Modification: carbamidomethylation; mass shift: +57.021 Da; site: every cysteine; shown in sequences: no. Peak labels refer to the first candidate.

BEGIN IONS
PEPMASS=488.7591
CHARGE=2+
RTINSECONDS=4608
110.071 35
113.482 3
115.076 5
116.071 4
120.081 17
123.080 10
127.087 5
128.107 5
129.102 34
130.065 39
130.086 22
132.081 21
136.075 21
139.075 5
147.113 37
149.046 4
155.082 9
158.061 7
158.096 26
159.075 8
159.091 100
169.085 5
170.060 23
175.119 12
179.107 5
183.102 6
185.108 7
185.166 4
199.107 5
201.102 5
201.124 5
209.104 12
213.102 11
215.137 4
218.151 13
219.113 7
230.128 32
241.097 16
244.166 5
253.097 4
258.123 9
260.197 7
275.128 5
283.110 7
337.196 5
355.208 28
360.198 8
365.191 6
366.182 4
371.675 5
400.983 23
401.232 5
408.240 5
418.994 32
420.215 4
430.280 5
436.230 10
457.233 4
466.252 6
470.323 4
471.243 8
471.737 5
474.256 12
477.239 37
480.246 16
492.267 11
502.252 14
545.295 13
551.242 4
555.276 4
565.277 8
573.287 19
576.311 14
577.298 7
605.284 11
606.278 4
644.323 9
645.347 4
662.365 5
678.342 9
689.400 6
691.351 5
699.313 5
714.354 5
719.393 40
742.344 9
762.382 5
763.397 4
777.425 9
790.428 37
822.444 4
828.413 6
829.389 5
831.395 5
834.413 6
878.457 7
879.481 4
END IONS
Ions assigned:
147.11	y1
218.15	y2
355.21	y3
492.27	y4
662.37	y6
719.39	y7
360.20	y7 2+
790.43	y8
258.12	b2
129.10	y1-H2O
130.09	y1-NH3
201.12	y2-NH3
337.20	y3-H2O
474.26	y4-H2O
645.35	y6-NH3
230.13	a2
480.25	precursor-NH3 2+
365.19	GGLH internal
110.07	immonium H
159.09	immonium W
Shortlist:
1. WAGGLHHAK (confidence 0.99)
Modifications: none
Chemical formula: C45H65N15O10
Calculated monoisotopic mass: 975.5039 Da
Explained intensity: 40%
Bond coverage: 7 of 8
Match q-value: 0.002
Specificity: one end was not made by the enzyme

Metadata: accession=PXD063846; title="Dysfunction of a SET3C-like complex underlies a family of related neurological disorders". The biological material was derived from Mus musculus. Recorded for this sample: strain: Flp-In T-REx 293; material: cells; genotype: TBLR1 knockout; treatment: bait: wild-type TBLR1-mCherry. Cleavage enzyme: trypsin. How were the ions fragmented? By HCD.